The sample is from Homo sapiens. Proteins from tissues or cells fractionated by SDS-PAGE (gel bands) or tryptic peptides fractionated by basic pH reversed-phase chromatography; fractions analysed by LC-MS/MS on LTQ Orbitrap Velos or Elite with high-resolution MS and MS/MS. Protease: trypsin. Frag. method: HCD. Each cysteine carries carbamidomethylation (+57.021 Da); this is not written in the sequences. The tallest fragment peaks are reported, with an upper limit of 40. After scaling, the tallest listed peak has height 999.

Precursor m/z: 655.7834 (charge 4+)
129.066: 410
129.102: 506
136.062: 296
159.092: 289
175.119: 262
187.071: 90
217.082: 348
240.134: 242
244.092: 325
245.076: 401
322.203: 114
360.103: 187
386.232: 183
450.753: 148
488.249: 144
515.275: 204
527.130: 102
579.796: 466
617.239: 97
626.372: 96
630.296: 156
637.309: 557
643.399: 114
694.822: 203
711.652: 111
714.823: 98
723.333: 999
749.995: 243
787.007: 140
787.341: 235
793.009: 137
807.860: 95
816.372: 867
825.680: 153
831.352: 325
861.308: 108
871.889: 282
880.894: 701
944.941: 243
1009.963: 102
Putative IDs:
1. GADEDDEKEWGDDEEEQPSKRR	firm
Precursor mass error: +3.3 ppm
Explained intensity: 80%
Cleavages seen: 16 of 21
What each peak is:
* 175.119 = y1
* 643.399 = y5
* 322.203 = y5^2
* 386.232 = y6^2
* 450.753 = y7^2
* 515.275 = y8^2
* 579.796 = y9^2
* 637.309 = y10^2
* 694.822 = y11^2
* 723.333 = y12^2
* 816.372 = y13^2
* 880.894 = y14^2
* 944.941 = y15^2
* 630.296 = y15^3
* 711.652 = y17^3
* 749.995 = y18^3
* 793.009 = y19^3
* 831.352 = y20^3
* 129.066 = b2
* 244.092 = b3
* 626.372 = y5-NH3
* 714.823 = y12-NH3^2
* 807.860 = y13-NH3^2
* 871.889 = y14-H2O^2
* 187.071 = internal AD
* 217.082 = internal DE-CO
* 245.076 = internal DE
* 360.103 = internal DED
* 159.092 = W immonium